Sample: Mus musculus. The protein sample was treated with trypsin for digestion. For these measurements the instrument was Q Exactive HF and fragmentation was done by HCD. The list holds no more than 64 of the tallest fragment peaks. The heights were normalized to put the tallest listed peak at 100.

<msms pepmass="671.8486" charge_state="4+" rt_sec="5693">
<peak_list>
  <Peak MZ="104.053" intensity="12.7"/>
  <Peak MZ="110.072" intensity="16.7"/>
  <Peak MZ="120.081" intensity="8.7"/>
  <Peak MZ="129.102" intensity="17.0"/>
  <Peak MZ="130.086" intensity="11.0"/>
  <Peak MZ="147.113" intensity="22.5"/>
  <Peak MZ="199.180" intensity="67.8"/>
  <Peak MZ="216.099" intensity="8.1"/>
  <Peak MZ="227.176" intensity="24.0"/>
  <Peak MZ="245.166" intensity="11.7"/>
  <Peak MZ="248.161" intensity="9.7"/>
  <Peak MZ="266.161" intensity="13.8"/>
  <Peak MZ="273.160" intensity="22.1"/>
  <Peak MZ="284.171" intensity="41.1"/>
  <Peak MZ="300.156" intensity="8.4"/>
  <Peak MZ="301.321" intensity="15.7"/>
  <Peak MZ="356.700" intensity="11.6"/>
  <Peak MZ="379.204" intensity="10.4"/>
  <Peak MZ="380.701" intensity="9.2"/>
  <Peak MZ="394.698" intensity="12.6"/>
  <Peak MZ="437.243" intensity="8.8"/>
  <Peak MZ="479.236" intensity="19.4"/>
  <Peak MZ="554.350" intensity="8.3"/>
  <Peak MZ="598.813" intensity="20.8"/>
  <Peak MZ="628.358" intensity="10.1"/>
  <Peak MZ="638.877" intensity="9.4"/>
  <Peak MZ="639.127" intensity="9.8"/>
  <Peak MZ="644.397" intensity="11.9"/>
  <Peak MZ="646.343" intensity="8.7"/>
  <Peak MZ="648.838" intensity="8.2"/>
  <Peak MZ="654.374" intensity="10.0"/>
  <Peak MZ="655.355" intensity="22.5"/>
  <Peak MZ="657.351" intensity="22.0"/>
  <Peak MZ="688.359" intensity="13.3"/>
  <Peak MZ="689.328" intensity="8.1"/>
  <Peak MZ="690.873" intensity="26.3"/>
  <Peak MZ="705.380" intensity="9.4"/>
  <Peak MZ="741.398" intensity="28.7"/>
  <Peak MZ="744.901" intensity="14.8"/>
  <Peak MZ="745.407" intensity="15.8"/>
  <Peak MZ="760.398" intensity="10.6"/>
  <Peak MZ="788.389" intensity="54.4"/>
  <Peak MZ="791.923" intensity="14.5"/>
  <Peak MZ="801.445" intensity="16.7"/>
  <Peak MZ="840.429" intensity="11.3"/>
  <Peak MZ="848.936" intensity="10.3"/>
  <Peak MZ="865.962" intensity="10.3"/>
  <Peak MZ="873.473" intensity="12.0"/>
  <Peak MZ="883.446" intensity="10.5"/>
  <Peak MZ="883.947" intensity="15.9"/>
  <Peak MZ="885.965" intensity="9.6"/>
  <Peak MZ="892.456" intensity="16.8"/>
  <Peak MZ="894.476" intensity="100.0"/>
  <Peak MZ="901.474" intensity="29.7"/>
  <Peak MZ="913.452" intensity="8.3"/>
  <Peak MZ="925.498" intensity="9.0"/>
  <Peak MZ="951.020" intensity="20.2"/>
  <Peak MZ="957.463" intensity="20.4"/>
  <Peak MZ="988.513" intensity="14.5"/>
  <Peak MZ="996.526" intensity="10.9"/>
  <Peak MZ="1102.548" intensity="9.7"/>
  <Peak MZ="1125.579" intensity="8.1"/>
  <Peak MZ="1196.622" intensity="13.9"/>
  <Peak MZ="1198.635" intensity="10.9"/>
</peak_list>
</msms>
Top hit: VQRAVCMLSNTTAIAEAWARLDHK (0.99)
Modifications: none
Calculated mass: 2683.3687 Da
Cleavages seen: 14 of 23
Fragment annotation:
104.05 immonium M
110.07 immonium H
129.10 y1-H2O+
130.09 y1-NH3+
147.11 y1+
216.10 internal NT
266.16 y2-H2O+
284.17 y2+
394.70 b7++
437.24 y11+++
598.81 y10++
646.34 y11-H2O++
655.36 y11++
657.35 b6+
690.87 y12++
741.40 y13++
760.40 a7+
788.39 b7+
791.92 y14++
840.43 y15-NH3++
848.94 y15++
883.45 y16-H2O++
883.95 y16-NH3++
892.46 y16++
901.47 b8+
925.50 y7+
988.51 b9+
996.53 y8+
1102.55 b10+
1125.58 y9+
1196.62 y10+